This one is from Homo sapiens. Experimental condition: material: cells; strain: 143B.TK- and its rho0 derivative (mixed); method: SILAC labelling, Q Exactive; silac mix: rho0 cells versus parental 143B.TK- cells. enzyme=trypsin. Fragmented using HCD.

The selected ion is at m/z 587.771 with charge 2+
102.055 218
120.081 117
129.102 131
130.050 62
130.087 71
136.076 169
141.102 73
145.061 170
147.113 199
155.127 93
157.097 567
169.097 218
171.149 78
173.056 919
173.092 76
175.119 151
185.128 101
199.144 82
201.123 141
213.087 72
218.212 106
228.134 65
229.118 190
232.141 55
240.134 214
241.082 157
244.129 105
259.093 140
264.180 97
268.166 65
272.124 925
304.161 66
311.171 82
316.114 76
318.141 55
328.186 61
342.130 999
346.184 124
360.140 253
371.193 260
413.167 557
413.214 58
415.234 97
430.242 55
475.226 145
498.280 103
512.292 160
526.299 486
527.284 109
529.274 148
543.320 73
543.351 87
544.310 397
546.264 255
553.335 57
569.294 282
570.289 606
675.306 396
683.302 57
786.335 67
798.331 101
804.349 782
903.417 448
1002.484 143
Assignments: y1 175.119; y2 232.141; y3 346.184; y4 475.226; y5 546.264; y6 675.306; y7 804.349; y8 903.417; y9 1002.484; b1 173.056; b2 272.124; b3 371.193; y7-H2O 786.335; a1 145.061; a2 244.129; internal VVE 328.186; imm(E) 102.055
Assignment: (carb)-EVVEEAENGR [99%]
Chemical formula: C46H75N15O21 | Matched intensity: 39% | Protein match: Prothymosin alpha (PTMA, P06454) | Position in protein: 22-31 | Species: Homo sapiens